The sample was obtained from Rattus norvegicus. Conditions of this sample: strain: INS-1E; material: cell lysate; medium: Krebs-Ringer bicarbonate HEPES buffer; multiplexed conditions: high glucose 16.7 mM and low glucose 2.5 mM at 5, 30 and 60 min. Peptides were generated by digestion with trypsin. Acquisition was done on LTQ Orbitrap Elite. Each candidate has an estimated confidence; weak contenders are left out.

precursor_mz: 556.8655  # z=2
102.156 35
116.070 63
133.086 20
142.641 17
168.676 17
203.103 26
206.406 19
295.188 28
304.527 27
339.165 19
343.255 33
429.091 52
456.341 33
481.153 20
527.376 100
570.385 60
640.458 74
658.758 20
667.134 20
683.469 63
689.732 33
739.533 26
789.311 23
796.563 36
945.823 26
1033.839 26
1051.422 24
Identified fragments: 343.26 b1+ +(tmt)-L | 456.34 b2+ +L | 527.38 b3+ +A | 640.46 b4+ +L | 739.53 b5+ +V
Best match: (tmt)-LLALVNQL (confidence 0.99)
Mass error: -0.3 ppm
Matched intensity: 28%
Bonds covered: 5 of 7
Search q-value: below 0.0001
Species: Rattus norvegicus
Measured neutral mass: 1111.716 Da
Order taken from the database: N6-L8